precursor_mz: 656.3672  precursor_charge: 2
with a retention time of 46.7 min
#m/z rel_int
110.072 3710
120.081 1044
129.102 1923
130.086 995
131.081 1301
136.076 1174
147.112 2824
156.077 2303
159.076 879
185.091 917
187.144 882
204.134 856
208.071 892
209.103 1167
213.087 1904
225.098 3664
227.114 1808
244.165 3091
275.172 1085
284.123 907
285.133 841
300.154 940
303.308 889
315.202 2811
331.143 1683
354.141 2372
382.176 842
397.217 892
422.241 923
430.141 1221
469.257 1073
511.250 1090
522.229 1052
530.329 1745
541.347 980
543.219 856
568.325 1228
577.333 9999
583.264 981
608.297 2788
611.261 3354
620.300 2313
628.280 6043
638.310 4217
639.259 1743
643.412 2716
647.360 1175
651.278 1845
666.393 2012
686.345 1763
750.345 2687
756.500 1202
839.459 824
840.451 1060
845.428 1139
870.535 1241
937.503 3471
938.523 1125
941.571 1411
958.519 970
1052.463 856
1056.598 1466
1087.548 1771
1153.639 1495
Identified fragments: y1 at 147.112, y3 at 315.202, y5 at 530.329, y6 at 643.412, y7 at 756.500, y8 at 870.535, y9 at 941.571, y10 at 1056.598, y11 at 1153.639, y11^2 at 577.333, b2 at 159.076, y1-18 at 129.102, y1-17 at 130.086, y11-18^2 at 568.325, a2 at 131.081, precursor-18^2 at 647.360, internal-PDA at 284.123, internal-PDANL at 511.250
Leading candidate: GTPDANLISKPAK [0.99]
Modifications: none; Mass error: +0.3 ppm; Intensity explained: 31%; Bond coverage: 9 of 12; Stretches of unproven order: G1-T2, S9-K10, P11-A12

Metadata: Proteins were subjected to digestion with trypsin. Precursors were fragmented using HCD.